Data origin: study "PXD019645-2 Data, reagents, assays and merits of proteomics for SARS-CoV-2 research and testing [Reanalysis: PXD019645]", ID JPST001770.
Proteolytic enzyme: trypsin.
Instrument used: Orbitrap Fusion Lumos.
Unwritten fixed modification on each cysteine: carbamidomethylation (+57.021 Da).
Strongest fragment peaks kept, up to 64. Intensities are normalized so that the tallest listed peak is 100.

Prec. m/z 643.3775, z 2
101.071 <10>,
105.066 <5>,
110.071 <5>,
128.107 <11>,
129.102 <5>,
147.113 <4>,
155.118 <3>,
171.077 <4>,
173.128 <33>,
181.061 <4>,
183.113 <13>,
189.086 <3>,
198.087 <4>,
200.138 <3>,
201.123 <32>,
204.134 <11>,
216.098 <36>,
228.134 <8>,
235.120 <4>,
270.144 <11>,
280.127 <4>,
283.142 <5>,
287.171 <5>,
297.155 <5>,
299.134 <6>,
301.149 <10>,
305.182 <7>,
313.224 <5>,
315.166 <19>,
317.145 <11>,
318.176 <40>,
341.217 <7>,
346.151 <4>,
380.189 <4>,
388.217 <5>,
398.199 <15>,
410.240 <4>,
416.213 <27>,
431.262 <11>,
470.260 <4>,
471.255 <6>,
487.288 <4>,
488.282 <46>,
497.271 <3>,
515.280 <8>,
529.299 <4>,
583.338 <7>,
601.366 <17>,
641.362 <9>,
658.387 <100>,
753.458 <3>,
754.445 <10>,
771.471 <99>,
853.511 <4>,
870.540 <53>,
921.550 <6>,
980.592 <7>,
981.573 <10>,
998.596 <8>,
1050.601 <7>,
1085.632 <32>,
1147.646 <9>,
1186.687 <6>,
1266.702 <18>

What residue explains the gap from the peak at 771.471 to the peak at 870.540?
The interval measures 99.069 and matches valine (V), residue mass 99.068.

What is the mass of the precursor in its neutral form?
Subtract 1.00728 from the m/z and multiply the result by 2: 1284.740 Da.

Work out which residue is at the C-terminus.
Lysine (K)

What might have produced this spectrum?
1) VTSQVLGLGINGK - 99%

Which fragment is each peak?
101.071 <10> imm Q,
105.066 <5> n/a,
110.071 <5> n/a,
128.107 <11> n/a,
129.102 <5> y1-H2O,
147.113 <4> y1,
155.118 <3> n/a,
171.077 <4> internal TS-H2O,
173.128 <33> a2,
181.061 <4> n/a,
183.113 <13> b2-H2O,
189.086 <3> internal TS,
198.087 <4> internal SQ-H2O,
200.138 <3> internal QV-CO,
201.123 <32> b2,
204.134 <11> y2,
216.098 <36> internal SQ,
228.134 <8> internal QV,
235.120 <4> n/a,
270.144 <11> b3-H2O,
280.127 <4> n/a,
283.142 <5> n/a,
287.171 <5> n/a,
297.155 <5> internal SQV-H2O,
299.134 <6> internal TSQ-H2O,
301.149 <10> y3-NH3,
305.182 <7> n/a,
313.224 <5> n/a,
315.166 <19> internal SQV,
317.145 <11> internal TSQ,
318.176 <40> y3,
341.217 <7> internal QVL,
346.151 <4> n/a,
380.189 <4> n/a,
388.217 <5> a4,
398.199 <15> b4-H2O,
410.240 <4> n/a,
416.213 <27> b4,
431.262 <11> y4,
470.260 <4> n/a,
471.255 <6> y5-NH3,
487.288 <4> a5,
488.282 <46> y5,
497.271 <3> b5-H2O,
515.280 <8> b5,
529.299 <4> n/a,
583.338 <7> n/a,
601.366 <17> y6,
641.362 <9> y7-NH3,
658.387 <100> y7,
753.458 <3> n/a,
754.445 <10> y8-NH3,
771.471 <99> y8,
853.511 <4> y9-NH3,
870.540 <53> y9,
921.550 <6> n/a,
980.592 <7> n/a,
981.573 <10> y10-NH3,
998.596 <8> y10,
1050.601 <7> n/a,
1085.632 <32> y11,
1147.646 <9> n/a,
1186.687 <6> y12,
1266.702 <18> n/a

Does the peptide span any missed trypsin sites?
None.

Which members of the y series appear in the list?
y1, y2, y3, y4, y5, y6, y7, y8, y9, y10, y11 and y12.

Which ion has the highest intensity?
Identity of m/z 658.387: y7 - the last 7 residues (GLGINGK), charge 1+.

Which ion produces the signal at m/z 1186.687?
m/z 1186.687, ion y12, the last 12 residues (TSQVLGLGINGK), charge 1+.